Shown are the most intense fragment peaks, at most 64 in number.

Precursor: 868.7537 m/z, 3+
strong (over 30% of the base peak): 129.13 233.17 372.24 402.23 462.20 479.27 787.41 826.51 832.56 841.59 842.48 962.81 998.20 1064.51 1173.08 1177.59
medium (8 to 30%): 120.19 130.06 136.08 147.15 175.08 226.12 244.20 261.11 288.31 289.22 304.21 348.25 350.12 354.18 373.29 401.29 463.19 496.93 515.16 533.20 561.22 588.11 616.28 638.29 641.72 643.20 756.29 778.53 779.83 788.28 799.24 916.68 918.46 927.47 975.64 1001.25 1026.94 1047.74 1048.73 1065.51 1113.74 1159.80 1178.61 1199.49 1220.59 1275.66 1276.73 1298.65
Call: FLSYVASFDENDSKTQEGVDPKK
Match confidence: 0.99
Formula: C115H174N28O41 | Mass error: +0.1 ppm | Explained intensity: 24% | Bond coverage: 8 of 22 | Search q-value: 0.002 | Order not shown by the fragments: F1-L2, S7-E17, G18-D20, P21-K22
Assigned peaks:
imm(F)	120.19
y1-H2O	129.13
imm(Y)	136.08
y1	147.15
a2	233.17
b2	261.11
b3	348.25
y3-H2O	354.18
y3	372.24
y3 M+1	373.29
y6	643.20
y17^2	962.81
y18^2	998.20
y19^2	1047.74

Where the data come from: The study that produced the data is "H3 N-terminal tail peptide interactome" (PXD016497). Source species: Xenopus laevis. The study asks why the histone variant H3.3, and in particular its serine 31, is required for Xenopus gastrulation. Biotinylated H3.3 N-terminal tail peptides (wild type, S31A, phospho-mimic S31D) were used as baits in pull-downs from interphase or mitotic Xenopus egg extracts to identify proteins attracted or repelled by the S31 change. Sample details: material: egg extract; extract: biotinylated H3.3 N-terminal tail peptide pull-down, streptavidin beads. Digestion was done with trypsin. Mass spectrometer: Orbitrap Fusion. Fragmentation method: HCD. The fragment scans are low resolution (about ±0.5 m/z).